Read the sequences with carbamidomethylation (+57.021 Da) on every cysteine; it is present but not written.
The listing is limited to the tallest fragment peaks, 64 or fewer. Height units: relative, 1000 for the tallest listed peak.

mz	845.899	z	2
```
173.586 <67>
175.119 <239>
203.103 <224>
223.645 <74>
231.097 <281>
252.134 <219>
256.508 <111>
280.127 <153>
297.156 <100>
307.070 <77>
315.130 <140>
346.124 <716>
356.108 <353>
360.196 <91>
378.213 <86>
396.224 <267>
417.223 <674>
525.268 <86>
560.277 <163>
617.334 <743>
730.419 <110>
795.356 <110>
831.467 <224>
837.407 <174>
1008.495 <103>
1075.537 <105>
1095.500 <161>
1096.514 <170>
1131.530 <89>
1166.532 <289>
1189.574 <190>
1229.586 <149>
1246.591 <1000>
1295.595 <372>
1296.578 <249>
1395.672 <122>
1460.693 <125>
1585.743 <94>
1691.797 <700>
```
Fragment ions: 175.119 [y1]; 203.103 [a2]; 231.097 [b2]; 346.124 [b3]; 360.196 [y3]; 417.223 [y4]; 617.334 [y6]; 730.419 [y7]; 831.467 [y8]; 1075.537 [y10]; 1189.574 [y11]; 1246.591 [y12]; 1460.693 [y14]
Best candidate: TEDVGNDETISIGANR (very high)
Backbone bonds with an ion: 11 of 15
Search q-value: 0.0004
Taxon: Pseudomonas aeruginosa

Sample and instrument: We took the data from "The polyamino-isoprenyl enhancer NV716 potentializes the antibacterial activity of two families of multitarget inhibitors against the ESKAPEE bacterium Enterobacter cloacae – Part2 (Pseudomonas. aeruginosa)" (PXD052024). The sample was sourced from Pseudomonas aeruginosa BWHPSA046. Lysate (1 mg/mL) incubated with CyC32yne 200 µM or DMSO overnight; click reaction with desthiobiotin-PEG3-azide; acetone precipitation; streptavidin enrichment; in-gel trypsin digestion; nanoLC-MS/MS on Q Exactive Plus (HCD). Proteins were proteolysed with trypsin. Recorded on Q Exactive Plus. These are deconvoluted peaks, so an ion of higher charge, the precursor included, can appear at its 1+ m/z.